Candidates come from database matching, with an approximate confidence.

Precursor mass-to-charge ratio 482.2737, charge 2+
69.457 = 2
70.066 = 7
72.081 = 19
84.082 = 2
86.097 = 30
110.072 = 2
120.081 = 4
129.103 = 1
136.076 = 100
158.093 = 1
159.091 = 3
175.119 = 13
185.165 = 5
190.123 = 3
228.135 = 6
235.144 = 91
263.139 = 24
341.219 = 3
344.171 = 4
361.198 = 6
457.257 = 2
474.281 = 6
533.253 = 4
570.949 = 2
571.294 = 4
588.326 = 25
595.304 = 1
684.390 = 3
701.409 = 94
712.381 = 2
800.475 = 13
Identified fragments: immonium V at 72.081; immonium L/I at 86.097; immonium Y at 136.076; y1-NH3 at 158.093; immonium W at 159.091; y1 at 175.119; internal-LN at 228.135; a2 at 235.144; b2 at 263.139; internal-LNL at 341.219; y2-NH3 at 344.171; y2 at 361.198; y3-NH3 at 457.257; y3 at 474.281; y4-NH3 at 571.294; y4 at 588.326; y5 at 701.409; y6 at 800.475
Assignment: YVLNLWR
Estimated probability: 0.99
PTMs: none; Mass error: -1.0 ppm; Intensity explained: 92%; Observed mass: 962.533 Da

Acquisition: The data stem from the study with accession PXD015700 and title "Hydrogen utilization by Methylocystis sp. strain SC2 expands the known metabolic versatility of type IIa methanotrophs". Species: Methylocystis hydrogenophila. Sample details: strain: SC2; material: cells. Protein digestion was performed with trypsin. The data come from Q Exactive.